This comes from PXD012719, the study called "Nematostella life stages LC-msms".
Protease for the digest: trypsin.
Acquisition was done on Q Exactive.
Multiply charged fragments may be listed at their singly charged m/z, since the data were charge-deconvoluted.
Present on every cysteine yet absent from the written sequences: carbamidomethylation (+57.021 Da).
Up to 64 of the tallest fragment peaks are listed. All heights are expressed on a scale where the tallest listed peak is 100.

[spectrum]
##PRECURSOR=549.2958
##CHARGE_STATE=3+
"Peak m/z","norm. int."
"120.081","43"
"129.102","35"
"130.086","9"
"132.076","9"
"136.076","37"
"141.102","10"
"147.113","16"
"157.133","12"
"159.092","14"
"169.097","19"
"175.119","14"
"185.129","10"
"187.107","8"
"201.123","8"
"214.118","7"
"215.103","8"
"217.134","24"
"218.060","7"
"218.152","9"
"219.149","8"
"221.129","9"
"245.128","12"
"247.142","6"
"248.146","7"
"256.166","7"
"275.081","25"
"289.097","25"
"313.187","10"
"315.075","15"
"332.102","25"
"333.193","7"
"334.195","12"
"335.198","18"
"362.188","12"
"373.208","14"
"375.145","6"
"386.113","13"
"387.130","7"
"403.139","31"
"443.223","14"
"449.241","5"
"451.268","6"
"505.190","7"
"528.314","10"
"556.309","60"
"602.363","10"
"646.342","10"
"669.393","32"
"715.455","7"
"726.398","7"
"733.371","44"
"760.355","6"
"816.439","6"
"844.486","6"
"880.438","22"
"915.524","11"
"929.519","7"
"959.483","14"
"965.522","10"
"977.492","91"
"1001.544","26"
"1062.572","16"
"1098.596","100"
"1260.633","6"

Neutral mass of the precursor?
The expression (m/z − 1.00728) × 3 evaluates to 1644.866 Da.

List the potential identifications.
DKGAAIIPFSGELEAK - 0.99

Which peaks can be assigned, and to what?
* 120.081 = imm F
* 129.102 = y1-H2O
* 130.086 = y1-NH3
* 147.113 = y1
* 201.123 = y2-NH3
* 218.152 = y2
* 256.166 = int AAI
* 313.187 = int GAAI
* 335.198 = b7++
* 443.223 = b5
* 528.314 = a6
* 556.309 = b6
* 646.342 = y6
* 669.393 = b7
* 733.371 = y7
* 880.438 = y8
* 959.483 = y9-H2O
* 977.492 = y9

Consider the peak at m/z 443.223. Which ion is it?
The peak at m/z 443.223 comes from b5, that is, the first 5 residues (DKGAA), charge 1+.

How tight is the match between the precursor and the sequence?
That is an error of -4.1 ppm, since the calculated m/z is 549.2980.